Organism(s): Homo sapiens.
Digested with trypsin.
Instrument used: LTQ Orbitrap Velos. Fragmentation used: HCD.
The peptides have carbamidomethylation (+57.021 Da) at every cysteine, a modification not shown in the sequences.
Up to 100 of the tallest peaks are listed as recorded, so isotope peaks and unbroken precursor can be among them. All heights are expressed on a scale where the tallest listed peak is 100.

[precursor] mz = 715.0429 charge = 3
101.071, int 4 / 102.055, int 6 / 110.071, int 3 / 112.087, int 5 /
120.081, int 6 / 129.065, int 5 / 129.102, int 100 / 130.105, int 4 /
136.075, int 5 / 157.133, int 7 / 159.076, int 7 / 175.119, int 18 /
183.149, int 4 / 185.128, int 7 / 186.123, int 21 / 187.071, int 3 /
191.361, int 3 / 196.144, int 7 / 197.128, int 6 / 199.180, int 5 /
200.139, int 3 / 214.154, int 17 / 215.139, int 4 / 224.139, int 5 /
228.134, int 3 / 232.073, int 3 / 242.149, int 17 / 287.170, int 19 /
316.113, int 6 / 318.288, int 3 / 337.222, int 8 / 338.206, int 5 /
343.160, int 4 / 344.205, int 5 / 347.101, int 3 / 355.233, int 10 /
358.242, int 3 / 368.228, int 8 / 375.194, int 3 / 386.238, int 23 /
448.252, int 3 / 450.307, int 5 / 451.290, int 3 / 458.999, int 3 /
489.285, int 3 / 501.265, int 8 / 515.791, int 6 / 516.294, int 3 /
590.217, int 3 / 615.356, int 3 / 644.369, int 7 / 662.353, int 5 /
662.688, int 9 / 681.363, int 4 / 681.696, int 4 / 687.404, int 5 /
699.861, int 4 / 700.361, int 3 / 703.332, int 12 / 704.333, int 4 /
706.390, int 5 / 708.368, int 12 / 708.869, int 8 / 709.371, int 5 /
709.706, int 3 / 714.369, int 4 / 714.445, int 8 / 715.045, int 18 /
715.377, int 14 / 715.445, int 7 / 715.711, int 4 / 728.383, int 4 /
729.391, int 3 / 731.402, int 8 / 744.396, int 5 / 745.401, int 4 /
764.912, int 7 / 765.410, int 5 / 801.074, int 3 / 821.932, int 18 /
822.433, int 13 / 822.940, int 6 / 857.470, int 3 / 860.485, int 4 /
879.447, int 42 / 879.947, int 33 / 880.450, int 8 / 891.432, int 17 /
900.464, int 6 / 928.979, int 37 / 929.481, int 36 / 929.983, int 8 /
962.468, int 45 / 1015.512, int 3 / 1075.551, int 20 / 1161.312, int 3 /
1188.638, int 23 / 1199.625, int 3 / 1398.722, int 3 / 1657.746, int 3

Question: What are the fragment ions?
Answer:
y1 +R	175.119
y5	687.404
y5(2+)	344.205
y8(2+) +LTE	515.791
y12(2+)	708.368
y13(2+) +I	764.912
y14(2+) +N	821.932
y15(2+) +D	879.447
y16(2+) +V	928.979
y17(3+) +K	662.353
y18(3+) +G	681.363
b2 +TG	159.076
b3 +K	287.170
b4 +V	386.238
b5 +D	501.265
b7 +NI	728.383
y7-17	900.464
y12-17(2+)	699.861
b4-18	368.228
a4	358.242
parent(3+)	715.045
internal DNI	343.160
immonium Q	101.071
immonium E	102.055
immonium R-17	112.087
y8(2+) 13C	516.294
y17(3+) 13C	662.688
y18(3+) 13C	681.696
y12-17(2+) 13C	700.361
y12(2+) 13C	708.869
y12(2+) 13C2	709.371
parent(3+) 13C	715.377
parent(3+) 13C2	715.711
b7 13C	729.391
y13(2+) 13C	765.410
y14(2+) 13C	822.433
y14(2+) 13C2	822.940
y15(2+) 13C	879.947
y15(2+) 13C2	880.450
y16(2+) 13C	929.481
y16(2+) 13C2	929.983

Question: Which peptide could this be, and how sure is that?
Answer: TGKVDNIQAGELTEGIWRR
Confidence: 99%